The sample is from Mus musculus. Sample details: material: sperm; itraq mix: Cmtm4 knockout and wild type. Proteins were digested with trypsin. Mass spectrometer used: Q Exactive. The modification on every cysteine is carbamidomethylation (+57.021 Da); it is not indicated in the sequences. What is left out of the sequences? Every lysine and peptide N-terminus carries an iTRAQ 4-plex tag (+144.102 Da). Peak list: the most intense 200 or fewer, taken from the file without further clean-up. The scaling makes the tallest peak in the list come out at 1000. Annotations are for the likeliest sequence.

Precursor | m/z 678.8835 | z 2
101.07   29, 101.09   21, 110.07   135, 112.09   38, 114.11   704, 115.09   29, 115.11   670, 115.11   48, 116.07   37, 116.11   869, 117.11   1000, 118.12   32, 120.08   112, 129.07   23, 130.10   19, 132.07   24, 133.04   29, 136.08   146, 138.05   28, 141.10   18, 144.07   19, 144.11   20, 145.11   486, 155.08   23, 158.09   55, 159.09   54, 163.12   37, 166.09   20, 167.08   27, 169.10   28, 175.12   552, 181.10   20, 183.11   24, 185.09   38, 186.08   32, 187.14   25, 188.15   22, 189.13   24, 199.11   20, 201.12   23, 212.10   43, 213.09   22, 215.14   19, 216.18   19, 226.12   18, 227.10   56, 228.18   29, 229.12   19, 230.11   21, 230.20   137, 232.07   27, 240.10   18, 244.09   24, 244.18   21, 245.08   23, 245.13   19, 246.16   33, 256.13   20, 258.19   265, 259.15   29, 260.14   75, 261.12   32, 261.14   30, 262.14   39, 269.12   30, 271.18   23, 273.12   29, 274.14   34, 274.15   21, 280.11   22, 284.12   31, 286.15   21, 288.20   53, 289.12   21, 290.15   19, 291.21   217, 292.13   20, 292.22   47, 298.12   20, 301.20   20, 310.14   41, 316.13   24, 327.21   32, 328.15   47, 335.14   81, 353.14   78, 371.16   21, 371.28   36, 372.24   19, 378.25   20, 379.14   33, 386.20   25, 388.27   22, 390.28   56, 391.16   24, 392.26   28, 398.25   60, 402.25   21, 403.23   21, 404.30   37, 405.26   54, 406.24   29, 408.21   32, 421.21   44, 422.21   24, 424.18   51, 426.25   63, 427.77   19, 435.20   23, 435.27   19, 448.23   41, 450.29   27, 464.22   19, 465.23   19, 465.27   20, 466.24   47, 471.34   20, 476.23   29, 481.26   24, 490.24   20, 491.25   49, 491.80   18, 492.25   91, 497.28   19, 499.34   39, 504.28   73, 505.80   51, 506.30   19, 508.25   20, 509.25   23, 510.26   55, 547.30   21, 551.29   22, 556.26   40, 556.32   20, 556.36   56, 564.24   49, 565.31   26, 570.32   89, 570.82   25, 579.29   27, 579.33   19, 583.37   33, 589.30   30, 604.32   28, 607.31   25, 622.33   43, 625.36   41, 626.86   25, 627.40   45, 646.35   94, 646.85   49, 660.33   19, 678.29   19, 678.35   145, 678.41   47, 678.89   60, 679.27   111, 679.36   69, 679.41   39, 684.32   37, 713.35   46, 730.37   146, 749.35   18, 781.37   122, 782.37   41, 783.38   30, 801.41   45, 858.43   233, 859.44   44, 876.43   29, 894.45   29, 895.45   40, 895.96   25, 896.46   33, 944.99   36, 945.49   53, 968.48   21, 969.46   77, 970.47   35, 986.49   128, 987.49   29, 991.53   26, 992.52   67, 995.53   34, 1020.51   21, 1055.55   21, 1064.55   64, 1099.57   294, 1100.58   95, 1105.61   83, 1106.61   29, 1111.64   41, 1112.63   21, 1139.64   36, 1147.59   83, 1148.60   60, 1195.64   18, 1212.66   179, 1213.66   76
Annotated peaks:
175.12 y1 +R
290.15 y2 +D
403.23 y3 +L
504.28 y4 +T
730.37 y6 +PE
801.41 y7 +A
858.43 y8 +G
986.49 y9 +Q
1099.57 y10 +L
258.19 b1 +I
371.28 b2 +L
499.34 b3 +Q
556.36 b4 +G
627.40 b5 +A
158.09 y1-NH3
273.12 y2-NH3
386.20 y3-NH3
713.35 y6-NH3
421.21 y8-NH3 2+
968.48 y9-H2O
969.46 y9-NH3
230.20 a1
471.34 a3
678.89 precursor 2+
226.12 int. GAP
310.14 int. PET-H2O
328.15 int. PET
556.26 int. PETLD
101.07 imm(Q)
112.09 imm(R-NH3)
145.11 whole tag
114.11 tag reporter
115.11 tag reporter
115.11 tag reporter
116.11 tag reporter
117.11 tag reporter
118.12 tag reporter 13C
859.44 y8 13C
970.47 y9-NH3 13C
987.49 y9 13C
1100.58 y10 13C
Assignment: ILQGAPETLDR
Probability: 99%
Mods: only the fixed ones; Calculated monoisotopic mass: 1355.7531 Da; Mass error: -0.5 ppm; Share of listed intensity explained: 52%; Bonds covered: 9 of 10; Source protein: Exopolyphosphatase PRUNE1 (Prune1, Q8BIW1); Position in protein: 156-166; Species: Mus musculus; Residues the ladder does not order: P6-E7